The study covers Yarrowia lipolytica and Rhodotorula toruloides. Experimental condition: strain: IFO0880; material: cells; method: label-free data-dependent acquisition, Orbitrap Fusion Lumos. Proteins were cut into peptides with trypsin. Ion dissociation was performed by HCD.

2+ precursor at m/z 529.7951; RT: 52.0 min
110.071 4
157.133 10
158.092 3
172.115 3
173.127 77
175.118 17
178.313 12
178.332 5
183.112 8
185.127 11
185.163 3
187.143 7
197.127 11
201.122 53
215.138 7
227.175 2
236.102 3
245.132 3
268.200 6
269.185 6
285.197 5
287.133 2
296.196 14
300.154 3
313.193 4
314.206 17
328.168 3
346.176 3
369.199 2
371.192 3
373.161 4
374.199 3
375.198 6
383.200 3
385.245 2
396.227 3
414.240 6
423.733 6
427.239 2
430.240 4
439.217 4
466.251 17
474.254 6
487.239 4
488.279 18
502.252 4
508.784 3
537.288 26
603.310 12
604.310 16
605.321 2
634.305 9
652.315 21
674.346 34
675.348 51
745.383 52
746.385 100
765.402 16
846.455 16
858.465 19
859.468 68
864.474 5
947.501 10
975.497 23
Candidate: SLIAADLAER (confidence 99%)
Formula: C45H79N13O16 | Error: -1.1 ppm | Share of listed intensity explained: 39% | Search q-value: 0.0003 | Residues the ladder does not order: S1-L2, A8-E9
Fragment ions:
* 158.09 = y1-NH3
* 173.13 = a2
* 175.12 = y1
* 183.11 = b2-H2O
* 201.12 = b2
* 287.13 = y2-NH3
* 296.20 = b3-H2O
* 300.15 = int(ADL)
* 314.21 = b3
* 371.19 = int(IAAD)
* 375.20 = y3
* 385.25 = b4
* 488.28 = y4
* 603.31 = y5
* 674.35 = y6
* 745.38 = y7
* 858.47 = y8